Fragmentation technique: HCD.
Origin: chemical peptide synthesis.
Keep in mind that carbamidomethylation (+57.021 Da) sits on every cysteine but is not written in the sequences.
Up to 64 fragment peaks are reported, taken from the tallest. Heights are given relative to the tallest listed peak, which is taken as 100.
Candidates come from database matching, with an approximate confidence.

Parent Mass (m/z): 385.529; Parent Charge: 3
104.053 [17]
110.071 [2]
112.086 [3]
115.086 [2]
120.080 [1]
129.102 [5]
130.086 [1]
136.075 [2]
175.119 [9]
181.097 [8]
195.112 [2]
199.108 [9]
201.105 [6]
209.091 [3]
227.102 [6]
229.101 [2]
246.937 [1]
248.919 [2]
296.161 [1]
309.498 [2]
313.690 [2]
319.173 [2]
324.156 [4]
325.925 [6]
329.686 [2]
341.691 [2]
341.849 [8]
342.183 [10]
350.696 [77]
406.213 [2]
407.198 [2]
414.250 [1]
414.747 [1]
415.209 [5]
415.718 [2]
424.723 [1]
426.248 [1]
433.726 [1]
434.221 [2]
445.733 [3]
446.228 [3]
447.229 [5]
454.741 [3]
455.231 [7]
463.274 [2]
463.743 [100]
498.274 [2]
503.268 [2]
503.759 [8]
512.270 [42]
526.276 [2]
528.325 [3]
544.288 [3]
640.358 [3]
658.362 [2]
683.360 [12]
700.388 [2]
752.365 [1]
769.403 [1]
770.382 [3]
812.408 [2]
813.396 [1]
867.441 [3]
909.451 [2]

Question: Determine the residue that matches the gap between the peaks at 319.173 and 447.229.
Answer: A difference of 128.056 is observed; it matches glutamine (Q), residue mass 128.059.

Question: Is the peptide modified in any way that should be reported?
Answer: No, none.

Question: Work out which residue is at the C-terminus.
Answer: The residue is arginine (R).

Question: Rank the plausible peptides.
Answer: MPPEPRQGSR, near certain

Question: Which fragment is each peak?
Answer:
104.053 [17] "imm(M)"
110.071 [2] "?"
112.086 [3] "imm(R-NH3)"
115.086 [2] "?"
120.080 [1] "?"
129.102 [5] "?"
130.086 [1] "?"
136.075 [2] "?"
175.119 [9] "y1"
181.097 [8] "?"
195.112 [2] "internal-PP"
199.108 [9] "internal-PE-CO"
201.105 [6] "a2"
209.091 [3] "internal-PE-H2O"
227.102 [6] "internal-PE"
229.101 [2] "b2"
246.937 [1] "?"
248.919 [2] "?"
296.161 [1] "?"
309.498 [2] "y8+++"
313.690 [2] "?"
319.173 [2] "y3"
324.156 [4] "internal-PPE"
325.925 [6] "?"
329.686 [2] "?"
341.691 [2] "y6-H2O++"
341.849 [8] "y9+++"
342.183 [10] "y6-NH3++"
350.696 [77] "y6++"
406.213 [2] "y7-H2O++"
407.198 [2] "?"
414.250 [1] "?"
414.747 [1] "?"
415.209 [5] "?"
415.718 [2] "?"
424.723 [1] "?"
426.248 [1] "?"
433.726 [1] "?"
434.221 [2] "?"
445.733 [3] "?"
446.228 [3] "?"
447.229 [5] "y4"
454.741 [3] "y8-H2O++"
455.231 [7] "y8-NH3++"
463.274 [2] "?"
463.743 [100] "y8++"
498.274 [2] "?"
503.268 [2] "y9-H2O++"
503.759 [8] "y9-NH3++"
512.270 [42] "y9++"
526.276 [2] "internal-PRQGS"
528.325 [3] "?"
544.288 [3] "?"
640.358 [3] "?"
658.362 [2] "?"
683.360 [12] "y6-NH3"
700.388 [2] "y6"
752.365 [1] "?"
769.403 [1] "?"
770.382 [3] "?"
812.408 [2] "y7-NH3"
813.396 [1] "?"
867.441 [3] "?"
909.451 [2] "y8-NH3"